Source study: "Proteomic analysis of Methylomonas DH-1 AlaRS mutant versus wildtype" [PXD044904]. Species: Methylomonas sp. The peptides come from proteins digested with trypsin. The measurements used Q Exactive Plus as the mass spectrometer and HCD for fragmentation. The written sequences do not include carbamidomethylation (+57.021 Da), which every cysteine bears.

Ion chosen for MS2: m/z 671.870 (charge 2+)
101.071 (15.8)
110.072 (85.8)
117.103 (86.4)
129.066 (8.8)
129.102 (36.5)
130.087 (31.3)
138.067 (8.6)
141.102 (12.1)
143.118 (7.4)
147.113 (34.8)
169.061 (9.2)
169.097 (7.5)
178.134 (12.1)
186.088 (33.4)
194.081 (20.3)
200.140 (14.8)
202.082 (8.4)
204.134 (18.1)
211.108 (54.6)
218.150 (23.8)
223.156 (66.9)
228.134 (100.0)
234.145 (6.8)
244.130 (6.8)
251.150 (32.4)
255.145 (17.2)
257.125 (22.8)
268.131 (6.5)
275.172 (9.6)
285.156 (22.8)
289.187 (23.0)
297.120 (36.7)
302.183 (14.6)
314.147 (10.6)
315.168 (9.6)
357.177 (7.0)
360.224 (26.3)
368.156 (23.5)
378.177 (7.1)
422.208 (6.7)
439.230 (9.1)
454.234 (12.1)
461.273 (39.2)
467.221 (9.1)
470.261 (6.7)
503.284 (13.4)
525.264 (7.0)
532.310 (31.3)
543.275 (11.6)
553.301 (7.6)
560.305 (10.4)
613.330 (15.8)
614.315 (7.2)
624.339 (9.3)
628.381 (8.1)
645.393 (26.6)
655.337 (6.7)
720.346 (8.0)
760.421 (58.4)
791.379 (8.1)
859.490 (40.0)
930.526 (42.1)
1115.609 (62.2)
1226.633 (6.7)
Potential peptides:
1. VQGQAVDLATAAAK (almost certain)
Modifications: none | Elemental formula: C57H99N17O20 | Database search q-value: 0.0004 | Neutral mass: 1341.725 Da
Peak assignments: 147.11 (y1+) | 218.15 (y2+) | 289.19 (y3+) | 360.22 (y4+) | 461.27 (y5+) | 532.31 (y6+) | 645.39 (y7+) | 760.42 (y8+) | 859.49 (y9+) | 930.53 (y10+) | 1115.61 (y12+) | 228.13 (b2+) | 285.16 (b3+) | 129.10 (y1-H2O+) | 130.09 (y1-NH3+) | 1226.63 (y13-NH3+) | 613.33 (y13-H2O++) | 211.11 (b2-NH3+) | 268.13 (b3-NH3+) | 467.22 (b5-NH3+) | 200.14 (a2+) | 186.09 (internal-QG) | 244.13 (internal-ATA) | 257.13 (internal-GQA) | 314.15 (internal-QGQ) | 315.17 (internal-ATAA) | 101.07 (imm. Q)